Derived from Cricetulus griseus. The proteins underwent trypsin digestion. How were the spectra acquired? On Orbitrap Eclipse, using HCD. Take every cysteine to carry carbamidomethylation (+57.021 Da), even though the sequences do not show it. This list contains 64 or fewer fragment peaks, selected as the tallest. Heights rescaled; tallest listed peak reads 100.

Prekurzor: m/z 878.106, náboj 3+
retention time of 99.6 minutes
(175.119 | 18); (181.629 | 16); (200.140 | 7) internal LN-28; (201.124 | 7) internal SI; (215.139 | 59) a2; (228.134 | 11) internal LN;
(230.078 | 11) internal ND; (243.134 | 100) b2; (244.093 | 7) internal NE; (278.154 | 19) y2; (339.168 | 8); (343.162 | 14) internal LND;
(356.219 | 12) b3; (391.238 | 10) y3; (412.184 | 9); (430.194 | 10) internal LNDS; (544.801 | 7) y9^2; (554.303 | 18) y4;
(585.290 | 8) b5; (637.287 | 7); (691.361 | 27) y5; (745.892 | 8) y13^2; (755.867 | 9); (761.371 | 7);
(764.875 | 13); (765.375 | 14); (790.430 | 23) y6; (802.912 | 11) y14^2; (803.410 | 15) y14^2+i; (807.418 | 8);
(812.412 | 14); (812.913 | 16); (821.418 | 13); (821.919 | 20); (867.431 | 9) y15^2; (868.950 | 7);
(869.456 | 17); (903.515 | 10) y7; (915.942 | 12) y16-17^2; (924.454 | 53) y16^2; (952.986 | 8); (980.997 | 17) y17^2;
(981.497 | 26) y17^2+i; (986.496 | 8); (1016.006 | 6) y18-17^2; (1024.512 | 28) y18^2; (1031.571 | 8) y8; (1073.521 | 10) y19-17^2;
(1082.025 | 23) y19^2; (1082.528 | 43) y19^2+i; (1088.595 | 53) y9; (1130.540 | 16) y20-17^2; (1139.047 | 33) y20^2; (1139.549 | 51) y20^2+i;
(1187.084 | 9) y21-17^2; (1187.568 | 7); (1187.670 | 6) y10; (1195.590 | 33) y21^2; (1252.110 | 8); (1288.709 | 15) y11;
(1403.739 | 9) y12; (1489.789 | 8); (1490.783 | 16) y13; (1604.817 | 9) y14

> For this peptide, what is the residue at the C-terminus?
Lysine, i.e. K.

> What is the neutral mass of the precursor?
Computed: 2631.296 Da. Method: (m/z − 1.00728) × 3.

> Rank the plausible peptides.
IELNDSINENSDTVGQIVHYIMK
Assignment confidence: 99%

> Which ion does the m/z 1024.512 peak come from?
Peak at m/z 1024.512, assigned y18^2: the last 18 residues (SINENSDTVGQIVHYIMK), charge 2+.